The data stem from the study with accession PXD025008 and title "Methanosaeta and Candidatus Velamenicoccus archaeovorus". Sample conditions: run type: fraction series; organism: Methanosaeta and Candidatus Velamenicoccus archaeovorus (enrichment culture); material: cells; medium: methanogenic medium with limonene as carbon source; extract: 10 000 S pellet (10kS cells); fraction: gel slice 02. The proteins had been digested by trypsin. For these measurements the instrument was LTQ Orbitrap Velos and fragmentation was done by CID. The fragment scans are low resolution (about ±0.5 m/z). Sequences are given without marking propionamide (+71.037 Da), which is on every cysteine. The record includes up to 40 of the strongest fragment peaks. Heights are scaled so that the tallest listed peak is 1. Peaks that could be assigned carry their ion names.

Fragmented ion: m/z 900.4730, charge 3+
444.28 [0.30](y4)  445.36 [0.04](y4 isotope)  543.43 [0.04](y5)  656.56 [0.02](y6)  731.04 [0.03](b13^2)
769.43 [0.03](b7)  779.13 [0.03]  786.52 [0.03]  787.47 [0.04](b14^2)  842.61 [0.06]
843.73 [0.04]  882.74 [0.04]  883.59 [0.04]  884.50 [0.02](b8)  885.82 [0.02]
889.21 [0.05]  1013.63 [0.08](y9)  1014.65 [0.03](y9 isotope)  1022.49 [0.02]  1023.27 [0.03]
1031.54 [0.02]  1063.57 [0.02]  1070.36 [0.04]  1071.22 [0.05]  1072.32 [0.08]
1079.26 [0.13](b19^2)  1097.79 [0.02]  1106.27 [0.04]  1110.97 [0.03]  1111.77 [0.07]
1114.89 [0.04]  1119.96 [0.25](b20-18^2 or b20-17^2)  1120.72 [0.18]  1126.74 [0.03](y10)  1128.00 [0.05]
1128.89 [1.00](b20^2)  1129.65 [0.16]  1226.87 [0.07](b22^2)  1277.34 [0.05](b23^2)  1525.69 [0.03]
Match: GHLAYNIN[Deamidated]GEIYNLIDNQLVPVTK
Posterior probability: 0.90
Other possibilities: none close
Modifications: deamidation on N8
Formula: C122H191N31O38
Error: +0.2 ppm
Bonds covered: 10 of 23
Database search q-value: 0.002
Order not shown by the fragments: G1-I7, G9-N13, D16-Q18, P21-V22